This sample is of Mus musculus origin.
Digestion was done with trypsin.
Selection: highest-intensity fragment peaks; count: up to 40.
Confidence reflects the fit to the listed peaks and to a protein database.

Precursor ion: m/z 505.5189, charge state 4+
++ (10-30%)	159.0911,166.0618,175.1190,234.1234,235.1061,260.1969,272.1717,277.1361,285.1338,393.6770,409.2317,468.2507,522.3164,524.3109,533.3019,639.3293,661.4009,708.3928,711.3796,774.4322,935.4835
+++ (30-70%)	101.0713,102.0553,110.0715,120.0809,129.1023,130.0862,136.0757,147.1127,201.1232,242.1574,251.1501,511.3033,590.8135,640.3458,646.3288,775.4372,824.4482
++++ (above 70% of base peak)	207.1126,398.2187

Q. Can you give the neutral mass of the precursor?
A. 2018.046 Da = 4 × (m/z − 1.00728).

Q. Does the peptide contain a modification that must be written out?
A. None.

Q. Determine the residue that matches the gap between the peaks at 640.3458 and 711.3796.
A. The residue matching the gap of 71.0338 is alanine (A), residue mass 71.0371.

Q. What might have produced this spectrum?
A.
* IHFIEAQDLQGKDTYLK	secure

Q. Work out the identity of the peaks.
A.
Imm-Q 101.0713
Imm-E 102.0553
Imm-H 110.0715
Imm-F 120.0809
y1-H2O+ 129.1023
y1-NH3+ 130.0862
Imm-Y 136.0757
y1+ 147.1127
b2+ 251.1501
y2+ 260.1969
int(HF) 285.1338
b3+ 398.2187
b4+ 511.3033
y4+ 524.3109
y9++ 533.3019
y10++ 590.8135
y5+ 639.3293
b5+ 640.3458
y11-NH3++ 646.3288
b6+ 711.3796
y7+ 824.4482
y8-NH3+ 935.4835